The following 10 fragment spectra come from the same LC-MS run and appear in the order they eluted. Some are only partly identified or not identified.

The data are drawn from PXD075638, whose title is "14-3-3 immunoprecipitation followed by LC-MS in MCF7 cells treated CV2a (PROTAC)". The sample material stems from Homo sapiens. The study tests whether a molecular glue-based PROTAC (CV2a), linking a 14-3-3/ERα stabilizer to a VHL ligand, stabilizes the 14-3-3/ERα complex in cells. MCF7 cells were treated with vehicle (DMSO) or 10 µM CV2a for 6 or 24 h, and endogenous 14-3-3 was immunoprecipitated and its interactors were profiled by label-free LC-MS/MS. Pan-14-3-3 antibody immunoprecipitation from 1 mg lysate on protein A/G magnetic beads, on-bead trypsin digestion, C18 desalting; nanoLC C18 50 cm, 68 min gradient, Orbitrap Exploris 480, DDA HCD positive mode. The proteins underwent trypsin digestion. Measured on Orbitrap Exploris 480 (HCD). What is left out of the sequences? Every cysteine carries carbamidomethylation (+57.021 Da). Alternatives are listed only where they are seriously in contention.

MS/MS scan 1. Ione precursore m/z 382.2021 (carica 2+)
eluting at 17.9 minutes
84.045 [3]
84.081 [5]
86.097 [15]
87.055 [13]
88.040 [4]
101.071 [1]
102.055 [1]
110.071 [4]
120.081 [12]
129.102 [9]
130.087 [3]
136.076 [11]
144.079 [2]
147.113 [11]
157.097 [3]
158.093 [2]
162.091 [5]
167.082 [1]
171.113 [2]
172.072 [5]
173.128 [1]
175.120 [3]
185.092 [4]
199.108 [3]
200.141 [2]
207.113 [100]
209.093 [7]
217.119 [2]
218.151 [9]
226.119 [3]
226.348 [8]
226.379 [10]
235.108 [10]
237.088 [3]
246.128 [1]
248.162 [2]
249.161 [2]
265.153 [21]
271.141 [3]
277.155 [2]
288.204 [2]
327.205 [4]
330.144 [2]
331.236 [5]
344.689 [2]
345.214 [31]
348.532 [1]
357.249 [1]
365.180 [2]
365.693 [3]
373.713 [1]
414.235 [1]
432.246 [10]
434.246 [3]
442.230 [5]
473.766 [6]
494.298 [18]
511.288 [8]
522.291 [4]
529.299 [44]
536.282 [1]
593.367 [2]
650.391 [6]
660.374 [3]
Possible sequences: {"SFPSPTK": 0.99}
Chemical formula: C35H54N8O11; Intensity explained: 60%; Bond coverage: 5 of 6; Protein match: Serine/threonine-protein kinase MRCK gamma (CDC42BPG, Q6DT37); Stretches of unproven order: S1-F2
Peaks accounted for:
immonium K-NH3: 84.081
immonium F: 120.081
y1-H2O: 129.102
y1-NH3: 130.087
y1: 147.113
internal PS-CO: 157.097
internal PS-H2O: 167.082
internal PT-CO: 171.113
internal PS: 185.092
internal PT: 199.108
a2: 207.113
b2: 235.108
y2: 248.162
y5++: 265.153
y3-H2O: 327.205
y3: 345.214
y4-H2O: 414.235
y4: 432.246
y5-H2O: 511.288
y5: 529.299

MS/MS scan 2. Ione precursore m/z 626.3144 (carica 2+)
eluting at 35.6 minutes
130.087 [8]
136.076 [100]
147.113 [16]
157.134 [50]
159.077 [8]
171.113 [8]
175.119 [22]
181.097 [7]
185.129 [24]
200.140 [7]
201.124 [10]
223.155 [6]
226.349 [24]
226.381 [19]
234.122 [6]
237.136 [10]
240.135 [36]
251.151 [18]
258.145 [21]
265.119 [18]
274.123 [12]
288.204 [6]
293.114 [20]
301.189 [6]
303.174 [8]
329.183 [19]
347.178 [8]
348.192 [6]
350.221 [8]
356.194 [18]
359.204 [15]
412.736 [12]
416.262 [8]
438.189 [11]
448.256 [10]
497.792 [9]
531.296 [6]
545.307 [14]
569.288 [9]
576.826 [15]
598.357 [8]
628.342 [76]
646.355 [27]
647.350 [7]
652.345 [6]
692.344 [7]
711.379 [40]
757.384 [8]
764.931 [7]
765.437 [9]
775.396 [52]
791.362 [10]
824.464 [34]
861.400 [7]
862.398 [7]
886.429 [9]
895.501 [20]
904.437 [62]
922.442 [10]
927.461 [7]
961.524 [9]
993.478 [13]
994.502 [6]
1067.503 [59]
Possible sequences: {"ALYEETEQLR": 0.99}
Chemical formula: C54H86N14O20; Intensity explained: 49%; Bond coverage: 8 of 9; Protein match: EF-hand calcium-binding domain-containing protein 4A (CRACR2B, Q8N4Y2); Stretches of unproven order: A1-L2
Peaks accounted for:
immonium Y: 136.076
a2: 157.134
y1: 175.119
b2: 185.129
internal YE-CO: 265.119
y2: 288.204
internal YE: 293.114
b3: 348.192
y3: 416.262
y4: 545.307
y5-H2O: 628.342
y5: 646.355
y6-H2O: 757.384
y6: 775.396
y7-H2O: 886.429
y7: 904.437
y8: 1067.503

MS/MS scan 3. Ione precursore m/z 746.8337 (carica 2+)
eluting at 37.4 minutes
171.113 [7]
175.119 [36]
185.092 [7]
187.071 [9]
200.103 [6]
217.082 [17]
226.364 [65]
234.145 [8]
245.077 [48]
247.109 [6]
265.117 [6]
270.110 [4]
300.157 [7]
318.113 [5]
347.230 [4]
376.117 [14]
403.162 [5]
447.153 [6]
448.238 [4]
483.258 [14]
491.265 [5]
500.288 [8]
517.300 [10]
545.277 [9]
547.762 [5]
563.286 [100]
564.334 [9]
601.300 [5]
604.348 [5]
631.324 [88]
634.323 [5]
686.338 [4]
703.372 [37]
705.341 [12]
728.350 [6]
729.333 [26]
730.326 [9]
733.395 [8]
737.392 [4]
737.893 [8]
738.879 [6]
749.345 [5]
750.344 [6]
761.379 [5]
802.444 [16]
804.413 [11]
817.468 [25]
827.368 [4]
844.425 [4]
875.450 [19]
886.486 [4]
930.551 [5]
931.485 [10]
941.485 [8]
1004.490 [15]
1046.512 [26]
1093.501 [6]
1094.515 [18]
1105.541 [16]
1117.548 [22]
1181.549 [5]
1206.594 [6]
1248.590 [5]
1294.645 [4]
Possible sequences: {"DEMADEVANGNLSK": 0.99}
Chemical formula: C59H97N17O26S; Intensity explained: 26%; Bond coverage: 8 of 13; Protein match: Myosin-14 (MYH14, Q7Z406); Stretches of unproven order: D1-E2, A8-N11, S13-K14
Peaks accounted for:
a2: 217.082
y2: 234.145
b2: 245.077
internal EVA: 300.157
internal MAD: 318.113
y3: 347.230
b3: 376.117
b4: 447.153
y5-H2O: 500.288
y7: 703.372
y8: 802.444
y9: 931.485
y10: 1046.512
y11: 1117.548
y12: 1248.590
Apparently also in the isolation window: GETTTEAVDAATAEK [z=2] - b2 187.071, y4 448.238, y7 705.341, y8 804.413, y9 875.450, y10 1004.490, y11 1105.541, y12 1206.594

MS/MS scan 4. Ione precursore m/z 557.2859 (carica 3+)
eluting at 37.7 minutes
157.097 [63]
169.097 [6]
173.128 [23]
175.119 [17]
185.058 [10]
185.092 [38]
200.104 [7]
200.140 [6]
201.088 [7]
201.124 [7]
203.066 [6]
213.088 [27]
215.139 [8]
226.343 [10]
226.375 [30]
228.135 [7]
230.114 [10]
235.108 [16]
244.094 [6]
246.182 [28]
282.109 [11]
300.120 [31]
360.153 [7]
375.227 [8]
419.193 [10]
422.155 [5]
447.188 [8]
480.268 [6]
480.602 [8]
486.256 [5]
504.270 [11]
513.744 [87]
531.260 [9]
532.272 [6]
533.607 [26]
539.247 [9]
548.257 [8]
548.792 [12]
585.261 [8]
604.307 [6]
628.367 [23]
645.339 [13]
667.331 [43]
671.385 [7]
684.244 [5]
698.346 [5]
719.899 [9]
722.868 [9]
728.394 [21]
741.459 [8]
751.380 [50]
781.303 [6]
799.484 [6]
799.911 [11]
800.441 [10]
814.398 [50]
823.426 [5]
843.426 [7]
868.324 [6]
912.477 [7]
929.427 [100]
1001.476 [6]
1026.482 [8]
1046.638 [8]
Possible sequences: {"APGNDRFPGLNENLR": 0.90}
Chemical formula: C71H112N24O23; Intensity explained: 13%; Bond coverage: 5 of 14; Protein match: Dedicator of cytokinesis protein 8 (DOCK8, Q8NF50); Stretches of unproven order: N4-L10, N11-L14
Peaks accounted for:
b2: 169.097
y1: 175.119
y14+++: 533.607
y5: 645.339
y12++: 722.868
y13++: 751.380
y14++: 799.911
Apparently also in the isolation window: SPDFYEEVK [z=2] - b2 185.092, y2 246.182, b3 300.120, y3 375.227, b4 447.188, y4 504.270, y5 667.331, y6 814.398, y7 929.427, y8 1026.482

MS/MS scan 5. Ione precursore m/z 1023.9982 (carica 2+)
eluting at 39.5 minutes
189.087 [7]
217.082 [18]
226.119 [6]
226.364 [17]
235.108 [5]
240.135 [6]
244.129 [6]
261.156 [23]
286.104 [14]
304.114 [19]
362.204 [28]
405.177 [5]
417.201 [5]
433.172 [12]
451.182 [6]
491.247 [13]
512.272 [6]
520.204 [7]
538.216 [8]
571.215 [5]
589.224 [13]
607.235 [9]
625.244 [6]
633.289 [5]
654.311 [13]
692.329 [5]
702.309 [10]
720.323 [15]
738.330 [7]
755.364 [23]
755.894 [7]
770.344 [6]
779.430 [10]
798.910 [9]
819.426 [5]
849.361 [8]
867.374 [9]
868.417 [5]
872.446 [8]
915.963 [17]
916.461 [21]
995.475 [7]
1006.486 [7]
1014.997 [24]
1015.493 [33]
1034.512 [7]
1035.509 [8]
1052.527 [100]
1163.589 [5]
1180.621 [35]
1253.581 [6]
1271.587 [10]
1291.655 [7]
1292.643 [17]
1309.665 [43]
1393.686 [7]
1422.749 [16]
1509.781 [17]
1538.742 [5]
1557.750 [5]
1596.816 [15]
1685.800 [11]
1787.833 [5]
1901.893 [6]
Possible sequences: {"SESFSSIEKPSITYETNK": 0.99}
Chemical formula: C89H139N21O34; Intensity explained: 82%; Bond coverage: 13 of 17; Protein match: SUN domain-containing ossification factor (SUCO, Q9UBS9); Stretches of unproven order: S1-E2, P10-I12, N17-K18
Peaks accounted for:
a2: 189.087
b2: 217.082
internal SF: 235.108
y2-NH3: 244.129
y2: 261.156
b3-H2O: 286.104
b3: 304.114
y3: 362.204
internal SSIE: 417.201
b4-H2O: 433.172
b4: 451.182
y4: 491.247
b5-H2O: 520.204
b5: 538.216
b6-H2O: 607.235
b6: 625.244
y5: 654.311
b7-H2O: 720.323
b7: 738.330
y6: 755.364
y14++: 798.910
b8-H2O: 849.361
b8: 867.374
y15++: 872.446
y16++: 915.963
y16++ isotope: 916.461
b9: 995.475
prec-H2O++: 1014.997
prec-NH3++: 1015.493
y9-H2O: 1034.512
y9-NH3: 1035.509
y9: 1052.527
y10-NH3: 1163.589
y10: 1180.621
y11-H2O: 1291.655
b12: 1292.643
y11: 1309.665
b13: 1393.686
y12: 1422.749
y13: 1509.781
b14-H2O: 1538.742
y14: 1596.816
b15: 1685.800

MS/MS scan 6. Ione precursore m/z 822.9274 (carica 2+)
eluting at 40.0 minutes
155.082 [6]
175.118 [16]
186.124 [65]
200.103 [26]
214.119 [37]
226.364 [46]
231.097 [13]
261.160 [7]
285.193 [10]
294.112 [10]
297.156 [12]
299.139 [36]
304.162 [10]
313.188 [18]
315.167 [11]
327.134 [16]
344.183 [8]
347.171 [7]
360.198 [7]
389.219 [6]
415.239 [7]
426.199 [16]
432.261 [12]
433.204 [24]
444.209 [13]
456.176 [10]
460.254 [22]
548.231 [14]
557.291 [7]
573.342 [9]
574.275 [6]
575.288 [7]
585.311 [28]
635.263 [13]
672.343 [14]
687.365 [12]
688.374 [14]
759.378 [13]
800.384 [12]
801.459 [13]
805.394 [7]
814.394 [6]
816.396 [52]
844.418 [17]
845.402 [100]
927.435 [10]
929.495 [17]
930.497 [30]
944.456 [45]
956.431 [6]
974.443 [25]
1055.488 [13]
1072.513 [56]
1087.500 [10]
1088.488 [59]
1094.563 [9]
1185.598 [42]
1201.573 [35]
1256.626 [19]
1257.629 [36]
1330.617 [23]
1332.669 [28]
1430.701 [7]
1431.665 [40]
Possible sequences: {"GAALFLQQGSSPQGQR": 0.99}
Chemical formula: C70H113N23O23; Intensity explained: 32%; Bond coverage: 11 of 15; Protein match: Protein phosphatase Slingshot homolog 1 (SSH1, Q8WYL5); Stretches of unproven order: G1-A3, P12-Q13, G14-Q15
Peaks accounted for:
y1: 175.118
b3: 200.103
a4: 285.193
b4: 313.188
y3: 360.198
internal FLQ: 389.219
a5: 432.261
b5: 460.254
b6: 573.342
y5: 585.311
y6: 672.343
y7: 759.378
y8: 816.396
y9-NH3: 927.435
y9: 944.456
y10-NH3: 1055.488
y10: 1072.513
y11: 1185.598
y12: 1332.669
Apparently also in the isolation window: NVTELNEPLSNEER [z=2] - b2 214.119, y2 304.162, b3 315.167, y3 433.204, b4 444.209, b5 557.291, b7 800.384, y7 844.418, y9 1087.500

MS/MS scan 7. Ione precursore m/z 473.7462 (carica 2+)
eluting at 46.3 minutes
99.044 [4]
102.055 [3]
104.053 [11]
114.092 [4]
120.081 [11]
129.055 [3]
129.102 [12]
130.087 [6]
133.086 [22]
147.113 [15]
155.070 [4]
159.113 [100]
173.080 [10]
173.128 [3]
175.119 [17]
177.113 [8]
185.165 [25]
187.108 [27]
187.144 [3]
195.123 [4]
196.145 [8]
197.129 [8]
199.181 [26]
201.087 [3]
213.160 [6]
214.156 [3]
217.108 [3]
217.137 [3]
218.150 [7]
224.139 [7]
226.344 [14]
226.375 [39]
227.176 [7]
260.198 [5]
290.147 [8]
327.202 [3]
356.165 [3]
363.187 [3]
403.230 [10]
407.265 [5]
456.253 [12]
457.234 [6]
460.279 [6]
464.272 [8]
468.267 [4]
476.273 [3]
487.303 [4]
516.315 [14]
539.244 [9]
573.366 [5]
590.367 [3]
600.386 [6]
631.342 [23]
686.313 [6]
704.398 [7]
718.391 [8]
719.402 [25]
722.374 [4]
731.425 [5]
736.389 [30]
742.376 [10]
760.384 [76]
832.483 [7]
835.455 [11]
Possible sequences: {"SVEDLLDR": 0.99}
Chemical formula: C39H67N11O16; Intensity explained: 38%; Bond coverage: 6 of 7; Protein match: SAM and SH3 domain-containing protein 1 (SASH1, O94885); Stretches of unproven order: S1-V2
Peaks accounted for:
immonium E: 102.055
a2: 159.113
y1: 175.119
b2: 187.108
y2: 290.147
y3: 403.230
y4: 516.315
y5: 631.342
y6-H2O: 742.376
y6: 760.384

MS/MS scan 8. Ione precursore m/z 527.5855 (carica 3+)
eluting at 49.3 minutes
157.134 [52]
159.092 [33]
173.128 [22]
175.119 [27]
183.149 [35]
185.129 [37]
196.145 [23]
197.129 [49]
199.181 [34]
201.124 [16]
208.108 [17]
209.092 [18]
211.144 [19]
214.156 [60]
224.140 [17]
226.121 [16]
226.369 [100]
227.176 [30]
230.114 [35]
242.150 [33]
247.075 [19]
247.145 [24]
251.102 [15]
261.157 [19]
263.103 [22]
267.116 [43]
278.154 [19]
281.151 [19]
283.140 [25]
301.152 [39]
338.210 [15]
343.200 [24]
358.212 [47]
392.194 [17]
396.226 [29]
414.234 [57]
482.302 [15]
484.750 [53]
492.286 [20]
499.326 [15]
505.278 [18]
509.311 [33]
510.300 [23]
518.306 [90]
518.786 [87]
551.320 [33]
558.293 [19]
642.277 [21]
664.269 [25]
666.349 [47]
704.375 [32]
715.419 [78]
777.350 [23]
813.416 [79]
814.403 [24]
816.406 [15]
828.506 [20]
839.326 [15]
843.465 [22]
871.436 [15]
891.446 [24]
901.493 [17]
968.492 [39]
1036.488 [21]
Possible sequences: {"AILSCGYDLHFER": 0.70, "MDFAFPGSTNSLHR via the M+1 peak": 0.05}
Different peptides fit this precursor.
Peaks accounted for (first sequence):
a2: 157.134
y1: 175.119
b2: 185.129
y3++: 226.121
y10++: 642.277
y6: 816.406
y8: 1036.488

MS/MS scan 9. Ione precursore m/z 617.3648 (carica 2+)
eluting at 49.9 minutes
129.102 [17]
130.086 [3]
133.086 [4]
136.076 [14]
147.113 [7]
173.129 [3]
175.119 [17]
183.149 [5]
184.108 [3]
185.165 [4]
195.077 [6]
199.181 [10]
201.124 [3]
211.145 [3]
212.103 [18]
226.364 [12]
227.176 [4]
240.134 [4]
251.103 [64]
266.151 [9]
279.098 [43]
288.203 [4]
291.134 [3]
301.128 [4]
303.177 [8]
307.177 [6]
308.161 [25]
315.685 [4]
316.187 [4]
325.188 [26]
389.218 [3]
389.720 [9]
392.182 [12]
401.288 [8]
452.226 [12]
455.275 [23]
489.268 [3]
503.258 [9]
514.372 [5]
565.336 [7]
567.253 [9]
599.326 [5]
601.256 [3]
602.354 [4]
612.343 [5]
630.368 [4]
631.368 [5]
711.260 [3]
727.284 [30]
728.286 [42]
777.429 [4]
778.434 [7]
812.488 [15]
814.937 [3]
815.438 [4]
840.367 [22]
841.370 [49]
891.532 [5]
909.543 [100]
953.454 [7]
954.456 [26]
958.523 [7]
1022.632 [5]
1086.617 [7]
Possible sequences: {"NPLPPILGSPTK": 0.99}
Chemical formula: C57H96N14O16; Intensity explained: 34%; Bond coverage: 6 of 11; Protein match: Serine/threonine-protein kinase ULK1 (ULK1, O75385); Stretches of unproven order: N1-P2, P5-I6, G8-T11
Peaks accounted for:
y1-H2O: 129.102
y1-NH3: 130.086
y1: 147.113
a2: 184.108
b2-NH3: 195.077
b2: 212.103
b3-H2O: 307.177
b3-NH3: 308.161
b3: 325.188
y9++: 455.275
y5: 489.268
internal PPILGS: 565.336
y6: 602.354
y8: 812.488
y9-H2O: 891.532
y9: 909.543
y10: 1022.632
Apparently also in the isolation window: EKDFQGMLEYHKEDEALLIR [z=4] - y1 175.119, y2 288.203, y3 401.288, y4 514.372, y8 958.523, y9 1086.617

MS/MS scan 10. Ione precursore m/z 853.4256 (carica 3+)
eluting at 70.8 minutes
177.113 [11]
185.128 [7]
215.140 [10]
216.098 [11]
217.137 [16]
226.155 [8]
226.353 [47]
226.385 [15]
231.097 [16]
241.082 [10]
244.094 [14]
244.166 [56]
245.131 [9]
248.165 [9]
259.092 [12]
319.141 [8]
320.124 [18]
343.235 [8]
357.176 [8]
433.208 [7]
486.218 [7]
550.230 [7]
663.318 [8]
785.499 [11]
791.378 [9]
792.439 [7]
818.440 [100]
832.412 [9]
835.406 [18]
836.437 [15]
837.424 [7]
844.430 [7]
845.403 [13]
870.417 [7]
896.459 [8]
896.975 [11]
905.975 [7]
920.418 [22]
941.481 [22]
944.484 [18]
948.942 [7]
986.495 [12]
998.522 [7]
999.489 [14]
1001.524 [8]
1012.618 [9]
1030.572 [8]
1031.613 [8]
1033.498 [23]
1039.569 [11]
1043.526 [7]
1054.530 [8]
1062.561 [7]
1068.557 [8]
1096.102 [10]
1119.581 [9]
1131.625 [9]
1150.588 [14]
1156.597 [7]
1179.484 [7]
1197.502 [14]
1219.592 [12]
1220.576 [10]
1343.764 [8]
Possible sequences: {"EESQDTLTHSSPSFNLDTLLVPK": 0.60}
Peaks accounted for:
y2-H2O: 226.155
a2: 231.097
b2-H2O: 241.082
y2: 244.166
b2: 259.092
y3: 343.235
y9: 1012.618
y21++: 1150.588
b11-H2O: 1197.502
y12: 1343.764